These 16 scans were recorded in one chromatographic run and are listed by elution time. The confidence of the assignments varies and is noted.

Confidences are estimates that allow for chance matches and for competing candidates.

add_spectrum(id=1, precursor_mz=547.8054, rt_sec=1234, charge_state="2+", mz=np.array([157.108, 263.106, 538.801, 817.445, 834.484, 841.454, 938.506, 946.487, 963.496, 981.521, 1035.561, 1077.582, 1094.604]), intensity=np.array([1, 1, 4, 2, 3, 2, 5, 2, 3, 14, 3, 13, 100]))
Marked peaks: p-18^2 (538.801), b7-17 (817.445), b7 (834.484), y7 (841.454), y8 (938.506), b8-17 (946.487), b8 (963.496), p (1094.604)
Suggested sequence: RPHSSLREL
Assignment confidence: probable
Alternative assignments: none found
Modifications: none; Chemical formula: C46H79N17O14; Taxon: Homo sapiens

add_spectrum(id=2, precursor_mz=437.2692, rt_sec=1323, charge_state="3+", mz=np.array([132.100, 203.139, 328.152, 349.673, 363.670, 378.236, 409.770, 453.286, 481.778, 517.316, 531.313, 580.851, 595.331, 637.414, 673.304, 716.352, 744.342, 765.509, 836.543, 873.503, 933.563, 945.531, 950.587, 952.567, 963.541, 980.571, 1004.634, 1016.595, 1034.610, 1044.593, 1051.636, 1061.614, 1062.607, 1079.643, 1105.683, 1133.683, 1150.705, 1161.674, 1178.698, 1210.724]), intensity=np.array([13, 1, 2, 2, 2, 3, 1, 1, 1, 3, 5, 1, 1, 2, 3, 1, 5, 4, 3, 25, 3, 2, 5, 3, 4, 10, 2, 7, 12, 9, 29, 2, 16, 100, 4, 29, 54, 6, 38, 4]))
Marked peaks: y1 (132.100), b8-18^2 (409.770), b10-18^2 (531.313), b11-18^2 (580.851), b6 (637.414), b7 (765.509), b8 (836.543), b9-17 (933.563), b9 (950.587), b10-18 (1061.614), b10-17 (1062.607), a11 (1150.705), b11-17 (1161.674), b11 (1178.698), y11 (1210.724)
Suggested sequence: VPRKGVKANEVL
Assignment confidence: confident
Alternative assignments: none found
Modifications: none; Chemical formula: C58H104N18O16; Taxon: Homo sapiens

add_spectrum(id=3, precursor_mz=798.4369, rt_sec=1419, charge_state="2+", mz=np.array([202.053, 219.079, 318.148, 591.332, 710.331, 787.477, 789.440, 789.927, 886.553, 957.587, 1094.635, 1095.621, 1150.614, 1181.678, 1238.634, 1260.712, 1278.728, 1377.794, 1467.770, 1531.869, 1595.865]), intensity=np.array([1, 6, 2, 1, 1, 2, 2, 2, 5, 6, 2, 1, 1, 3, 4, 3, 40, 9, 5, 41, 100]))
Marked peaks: b2 (219.079), b3 (318.148), y12^2 (591.332), b7 (710.331), y8 (787.477), p-18^2 (789.440), p-17^2 (789.927), y9 (886.553), y10 (957.587), y11 (1094.635), y12 (1181.678), y13-18 (1260.712), y13 (1278.728), y14 (1377.794), p (1595.865)
Suggested sequence: AM[Oxidation]VPSHAVVARTVGGK
Assignment confidence: probable
Alternative assignments: none found
Modifications: oxidation on M2; Chemical formula: C68H118N22O20S; Taxon: Bos taurus

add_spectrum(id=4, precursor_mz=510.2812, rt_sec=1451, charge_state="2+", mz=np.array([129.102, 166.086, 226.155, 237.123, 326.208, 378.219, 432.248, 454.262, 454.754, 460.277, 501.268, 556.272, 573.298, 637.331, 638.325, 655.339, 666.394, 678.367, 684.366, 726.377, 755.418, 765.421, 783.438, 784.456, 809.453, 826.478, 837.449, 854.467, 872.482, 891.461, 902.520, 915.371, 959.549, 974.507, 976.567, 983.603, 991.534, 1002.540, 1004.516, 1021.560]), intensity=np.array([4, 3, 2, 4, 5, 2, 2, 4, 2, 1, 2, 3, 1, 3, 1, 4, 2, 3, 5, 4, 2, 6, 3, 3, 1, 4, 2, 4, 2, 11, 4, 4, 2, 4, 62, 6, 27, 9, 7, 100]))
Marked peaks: y1 (166.086), b2 (226.155), y2 (237.123), p-18^2 (501.268), b5 (556.272), b6 (684.366), b7-18 (765.421), b7 (783.438), a8 (826.478), b8-17 (837.449), b8 (854.467), y8 (891.461)
Suggested sequence: KPDTNKVAF
Assignment confidence: probable
Alternative assignments: none found
Modifications: none; Chemical formula: C46H74N12O14; Taxon: Homo sapiens

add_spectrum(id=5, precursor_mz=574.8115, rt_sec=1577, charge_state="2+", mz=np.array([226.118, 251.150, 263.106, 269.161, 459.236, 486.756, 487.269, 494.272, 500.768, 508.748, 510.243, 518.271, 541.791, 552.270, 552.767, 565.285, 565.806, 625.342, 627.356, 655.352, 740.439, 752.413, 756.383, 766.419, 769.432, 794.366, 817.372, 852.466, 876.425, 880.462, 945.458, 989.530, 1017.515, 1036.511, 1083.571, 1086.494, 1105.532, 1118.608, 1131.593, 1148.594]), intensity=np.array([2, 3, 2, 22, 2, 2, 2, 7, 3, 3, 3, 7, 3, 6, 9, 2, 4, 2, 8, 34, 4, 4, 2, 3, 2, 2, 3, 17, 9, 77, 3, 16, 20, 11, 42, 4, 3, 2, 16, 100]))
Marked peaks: y2-18 (251.150), y2 (269.161), y4 (494.272), p-18^2 (565.806), a6 (627.356), b6 (655.352), a8 (852.466), b8 (880.462), a9 (989.530), b9 (1017.515)
Suggested sequence: SPRNSLPQHL
Assignment confidence: probable
Alternative assignments: none found
Modifications: none; Chemical formula: C49H81N17O15; Taxon: Homo sapiens

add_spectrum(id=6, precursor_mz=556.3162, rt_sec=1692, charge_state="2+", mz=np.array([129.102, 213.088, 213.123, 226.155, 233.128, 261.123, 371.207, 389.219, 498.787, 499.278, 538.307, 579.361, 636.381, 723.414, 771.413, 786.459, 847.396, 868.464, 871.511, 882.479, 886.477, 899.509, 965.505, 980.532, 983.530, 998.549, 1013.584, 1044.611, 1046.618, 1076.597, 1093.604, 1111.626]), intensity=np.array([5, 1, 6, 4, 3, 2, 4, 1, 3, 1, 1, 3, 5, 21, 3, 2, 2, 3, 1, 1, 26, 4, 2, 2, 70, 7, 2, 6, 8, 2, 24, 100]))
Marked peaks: y2 (213.123), b2 (226.155), int(PY-28) (233.128), int(PY) (261.123), b3-18 (371.207), b3 (389.219), b9^2 (498.787), y5 (579.361), y6 (636.381), y7 (723.414), y8-18 (868.464), a8 (871.511), b8-17 (882.479), y8 (886.477), b8 (899.509), y9 (983.530), p (1111.626)
Suggested sequence: KPYSGPRLPP
Assignment confidence: confident
Alternative assignments: none found
Modifications: none; Chemical formula: C52H82N14O13; Taxon: Homo sapiens

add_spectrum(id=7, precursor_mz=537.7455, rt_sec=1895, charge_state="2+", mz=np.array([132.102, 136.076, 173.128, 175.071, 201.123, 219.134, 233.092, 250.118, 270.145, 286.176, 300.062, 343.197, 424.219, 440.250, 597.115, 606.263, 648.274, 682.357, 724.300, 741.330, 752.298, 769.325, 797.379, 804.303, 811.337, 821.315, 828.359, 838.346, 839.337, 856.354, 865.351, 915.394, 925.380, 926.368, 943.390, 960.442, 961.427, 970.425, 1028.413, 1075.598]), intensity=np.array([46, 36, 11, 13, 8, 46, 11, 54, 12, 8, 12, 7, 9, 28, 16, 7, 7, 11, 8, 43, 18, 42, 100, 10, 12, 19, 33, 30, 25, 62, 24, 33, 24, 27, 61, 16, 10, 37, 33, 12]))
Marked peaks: y1 (132.102), Imm-Y (136.076), int(SS) (175.071), y2-18 (201.123), y2 (219.134), a2 (250.118), b5 (606.263), y6 (682.357), a6 (741.330), b6-17 (752.298), b6 (769.325), y7 (797.379), a7 (828.359), b7-18 (838.346), b7-17 (839.337), b7 (856.354), a8 (915.394), b8-18 (925.380), b8-17 (926.368), b8 (943.390), y8 (960.442)
Suggested sequence: NYDRGYSSL
Assignment confidence: confident
Alternative assignments: none found
Modifications: none; Chemical formula: C46H67N13O17; Taxon: Homo sapiens

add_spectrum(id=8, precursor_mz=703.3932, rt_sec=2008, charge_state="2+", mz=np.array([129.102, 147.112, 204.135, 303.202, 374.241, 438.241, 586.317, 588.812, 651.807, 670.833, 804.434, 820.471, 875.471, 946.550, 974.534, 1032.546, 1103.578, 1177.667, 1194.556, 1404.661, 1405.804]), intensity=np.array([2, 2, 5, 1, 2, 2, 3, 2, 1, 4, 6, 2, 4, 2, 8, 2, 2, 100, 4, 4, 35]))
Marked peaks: y1-18 (129.102), y1 (147.112), y2 (204.135), y3 (303.202), y4 (374.241), y6 (586.317), b8 (820.471), b10 (1032.546), b11 (1103.578), y12 (1177.667)
Suggested sequence: IDPPRAAVPDAVGK
Assignment confidence: probable
Alternative assignments: none found
Modifications: none; Chemical formula: C62H104N18O19

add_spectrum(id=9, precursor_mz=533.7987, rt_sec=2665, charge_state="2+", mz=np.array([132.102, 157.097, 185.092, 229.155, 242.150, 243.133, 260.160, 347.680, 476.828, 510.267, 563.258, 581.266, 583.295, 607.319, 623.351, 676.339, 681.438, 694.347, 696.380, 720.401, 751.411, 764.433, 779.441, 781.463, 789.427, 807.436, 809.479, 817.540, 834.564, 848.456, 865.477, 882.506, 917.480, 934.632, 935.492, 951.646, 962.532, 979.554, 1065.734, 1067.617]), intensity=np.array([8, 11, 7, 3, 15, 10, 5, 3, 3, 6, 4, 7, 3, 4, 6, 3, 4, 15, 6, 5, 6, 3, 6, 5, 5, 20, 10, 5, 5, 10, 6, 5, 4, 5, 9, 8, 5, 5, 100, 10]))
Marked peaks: y1 (132.102), a2 (157.097), b2 (185.092), y2-18 (242.150), y2-17 (243.133), y2 (260.160), b7^2 (347.680), b6-18 (563.258), b6 (581.266), int(PTSAHL) (607.319), b7-18 (676.339), b7 (694.347), y7-17 (764.433), a8 (779.441), y7 (781.463), b8-18 (789.427), b8 (807.436), y8-17 (865.477), y8 (882.506), b9-18 (917.480), b9 (935.492), y9-17 (962.532), y9 (979.554)
Suggested sequence: SPTSAHLLQL
Assignment confidence: confident
Alternative assignments: none found
Modifications: none; Chemical formula: C47H79N13O15; Taxon: Homo sapiens

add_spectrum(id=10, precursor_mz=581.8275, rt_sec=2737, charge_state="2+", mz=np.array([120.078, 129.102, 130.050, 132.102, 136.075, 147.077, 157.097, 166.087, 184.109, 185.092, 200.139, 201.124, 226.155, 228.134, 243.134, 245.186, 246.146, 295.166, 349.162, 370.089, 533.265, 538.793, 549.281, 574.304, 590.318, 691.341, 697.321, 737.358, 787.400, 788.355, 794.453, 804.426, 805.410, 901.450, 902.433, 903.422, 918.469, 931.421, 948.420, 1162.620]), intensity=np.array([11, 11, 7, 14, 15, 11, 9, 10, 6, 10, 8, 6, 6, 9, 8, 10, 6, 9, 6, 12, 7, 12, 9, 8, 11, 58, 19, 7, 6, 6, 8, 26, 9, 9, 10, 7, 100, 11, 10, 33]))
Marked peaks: y1 (132.102), Imm-Y (136.075), int(IN-28) (200.139), b2 (226.155), int(IN) (228.134), y2 (245.186), b7 (691.341), b8-17 (787.400), b8 (804.426), b9 (918.469)
Suggested sequence: KPYGSSAINIL
Assignment confidence: confident
Alternative assignments: none found
Modifications: none; Chemical formula: C53H87N13O16; Taxon: Homo sapiens

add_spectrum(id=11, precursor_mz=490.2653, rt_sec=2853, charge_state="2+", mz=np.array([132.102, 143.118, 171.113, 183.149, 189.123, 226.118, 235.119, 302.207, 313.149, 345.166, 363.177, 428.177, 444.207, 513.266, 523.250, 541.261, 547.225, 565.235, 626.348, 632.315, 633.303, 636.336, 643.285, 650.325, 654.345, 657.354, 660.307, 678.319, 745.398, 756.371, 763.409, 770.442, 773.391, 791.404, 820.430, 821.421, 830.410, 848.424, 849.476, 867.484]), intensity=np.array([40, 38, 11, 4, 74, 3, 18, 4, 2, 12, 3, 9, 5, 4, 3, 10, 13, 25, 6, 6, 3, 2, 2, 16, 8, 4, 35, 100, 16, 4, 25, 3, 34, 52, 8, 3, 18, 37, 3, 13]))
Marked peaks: y1 (132.102), y2-18 (171.113), y2 (189.123), int(PQ) (226.118), b2 (235.119), y3 (302.207), int(PQS) (313.149), b3-18 (345.166), b3 (363.177), int(PQSD) (428.177), int(QSDL) (444.207), int(PQSDL) (541.261), b5-18 (547.225), b5 (565.235), a6 (650.325), int(PQSDLL) (654.345), b6-18 (660.307), b6 (678.319), a7 (763.409), b7-18 (773.391), b7 (791.404), a8 (820.430), b8-18 (830.410), b8 (848.424)
Suggested sequence: HPQSDLLGL
Assignment confidence: confident
Alternative assignments: none found
Modifications: none; Chemical formula: C43H70N12O14; Taxon: Homo sapiens

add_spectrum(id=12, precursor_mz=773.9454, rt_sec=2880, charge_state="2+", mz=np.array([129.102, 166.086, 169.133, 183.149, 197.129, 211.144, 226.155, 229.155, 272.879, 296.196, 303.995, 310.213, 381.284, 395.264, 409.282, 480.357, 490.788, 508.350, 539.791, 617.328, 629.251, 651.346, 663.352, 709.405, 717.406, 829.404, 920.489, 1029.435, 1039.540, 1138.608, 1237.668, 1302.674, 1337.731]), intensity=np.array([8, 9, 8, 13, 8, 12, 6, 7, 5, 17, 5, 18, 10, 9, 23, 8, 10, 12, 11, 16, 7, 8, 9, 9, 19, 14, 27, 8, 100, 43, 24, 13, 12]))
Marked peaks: int(PV-28) (169.133), a2 (183.149), int(PV) (197.129), b2 (211.144), int(PVV) (296.196), b3 (310.213), a4 (381.284), int(PVVV) (395.264), b4 (409.282), a5 (480.357), b5 (508.350), y13^2 (717.406), y7 (829.404), y9 (1039.540), y10 (1138.608), y11 (1237.668)
Suggested sequence: LPVVVPLHSLDEKT
Assignment confidence: probable
Alternative assignments: none found
Modifications: none; Chemical formula: C71H119N17O21; Taxon: Homo sapiens

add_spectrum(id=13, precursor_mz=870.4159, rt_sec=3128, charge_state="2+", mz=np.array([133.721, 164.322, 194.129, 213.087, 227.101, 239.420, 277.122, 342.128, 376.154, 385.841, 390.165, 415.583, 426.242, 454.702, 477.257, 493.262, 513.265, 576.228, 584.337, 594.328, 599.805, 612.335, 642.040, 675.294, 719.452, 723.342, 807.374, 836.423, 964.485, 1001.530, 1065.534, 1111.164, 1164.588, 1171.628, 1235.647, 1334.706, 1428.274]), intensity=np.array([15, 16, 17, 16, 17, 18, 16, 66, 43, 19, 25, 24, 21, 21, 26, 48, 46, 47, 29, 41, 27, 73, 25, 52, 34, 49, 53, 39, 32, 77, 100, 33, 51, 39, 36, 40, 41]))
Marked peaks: b2 (213.087), b3 (342.128), int(PEY) (390.165), b5 (576.228), b6 (675.294), y6 (723.342), y7 (836.423), y8 (964.485), y9-64 (1001.530), y9 (1065.534), y10 (1164.588), y11 (1235.647), y12-64 (1334.706)
Suggested sequence: DPEYAVTQLAQTTM[Oxidation]R
Assignment confidence: confident
Alternative assignments: none found
Modifications: oxidation on M14; Chemical formula: C73H118N20O27S; Taxon: Homo sapiens

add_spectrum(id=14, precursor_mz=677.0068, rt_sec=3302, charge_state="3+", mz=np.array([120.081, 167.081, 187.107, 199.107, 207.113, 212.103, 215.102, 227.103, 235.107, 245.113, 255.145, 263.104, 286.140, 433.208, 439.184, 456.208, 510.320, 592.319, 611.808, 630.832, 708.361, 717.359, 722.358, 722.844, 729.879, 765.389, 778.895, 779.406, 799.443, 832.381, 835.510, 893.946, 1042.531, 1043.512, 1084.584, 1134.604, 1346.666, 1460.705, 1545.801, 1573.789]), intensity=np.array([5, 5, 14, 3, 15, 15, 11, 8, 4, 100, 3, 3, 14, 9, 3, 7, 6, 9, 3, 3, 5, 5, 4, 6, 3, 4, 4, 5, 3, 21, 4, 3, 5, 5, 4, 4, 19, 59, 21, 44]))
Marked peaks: Imm-F (120.081), a2 (187.107), int(PN) (212.103), b2 (215.102), y2-18 (227.103), int(FD-28) (235.107), y2 (245.113), int(FD) (263.104), b3 (286.140), b4 (433.208), y4-17 (439.184), y4 (456.208), b13-17^2 (722.358), b14-17^2 (778.895), b7-18 (779.406), b10 (1084.584), b12 (1346.666), b13 (1460.705), a14 (1545.801), b14 (1573.789)
Suggested sequence: DVAFVKHSTVFDNLPNPE
Assignment confidence: probable
Alternative assignments: none found
Modifications: none; Chemical formula: C92H137N23O29; Taxon: Bos taurus

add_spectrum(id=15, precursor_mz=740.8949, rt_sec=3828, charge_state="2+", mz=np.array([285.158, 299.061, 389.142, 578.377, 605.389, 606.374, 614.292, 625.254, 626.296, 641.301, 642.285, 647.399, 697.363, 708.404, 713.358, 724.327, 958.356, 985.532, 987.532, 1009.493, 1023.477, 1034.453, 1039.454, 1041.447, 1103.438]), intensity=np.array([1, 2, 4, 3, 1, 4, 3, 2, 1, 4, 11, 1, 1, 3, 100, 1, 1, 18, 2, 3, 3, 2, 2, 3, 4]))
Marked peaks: b3 (285.158), b6-18 (642.285), y6 (708.404)
Suggested sequence: NGIM[Oxidation]VELPQLTIH
Assignment confidence: possible
Alternative assignments: none found

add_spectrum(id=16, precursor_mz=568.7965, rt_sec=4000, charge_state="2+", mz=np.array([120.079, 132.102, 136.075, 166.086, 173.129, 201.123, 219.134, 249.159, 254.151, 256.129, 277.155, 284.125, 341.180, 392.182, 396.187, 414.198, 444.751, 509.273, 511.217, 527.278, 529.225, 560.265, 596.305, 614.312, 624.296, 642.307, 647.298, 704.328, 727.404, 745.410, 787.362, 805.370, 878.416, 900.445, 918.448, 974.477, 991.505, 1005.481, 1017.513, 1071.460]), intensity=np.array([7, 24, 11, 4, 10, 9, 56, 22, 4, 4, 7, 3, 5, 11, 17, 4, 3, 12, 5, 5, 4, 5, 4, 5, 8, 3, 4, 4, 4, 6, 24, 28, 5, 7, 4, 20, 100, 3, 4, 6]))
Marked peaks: y1 (132.102), Imm-Y (136.075), y2-18 (201.123), y2 (219.134), a2 (249.159), int(PAS) (256.129), b2 (277.155), int(DPA) (284.125), b3 (392.182), int(PASGT) (414.198), b5 (560.265), b6 (647.298), b7 (704.328), y8-18 (727.404), y8 (745.410), b8-18 (787.362), b8 (805.370), b9-18 (900.445), b9 (918.448), b10 (1005.481)
Suggested sequence: LYDPASGTISL
Assignment confidence: confident
Alternative assignments: none found
Modifications: none; Chemical formula: C51H81N11O18; Taxon: Homo sapiens

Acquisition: The sample was sourced from Homo sapiens. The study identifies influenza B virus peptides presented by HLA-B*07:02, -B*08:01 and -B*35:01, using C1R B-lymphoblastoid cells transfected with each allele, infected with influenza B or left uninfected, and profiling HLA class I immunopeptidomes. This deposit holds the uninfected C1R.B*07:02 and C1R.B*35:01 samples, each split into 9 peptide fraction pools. Sample details: strain: C1R.B*07:02; material: B-lymphoblastoid cells; genotype: transfected with HLA-B*07:02; treatment: uninfected; extract: HLA class I peptides immunopurified with W6/32 antibody; fraction: pool 2. The samples were not digested with a protease. Spectrometer: Q Exactive.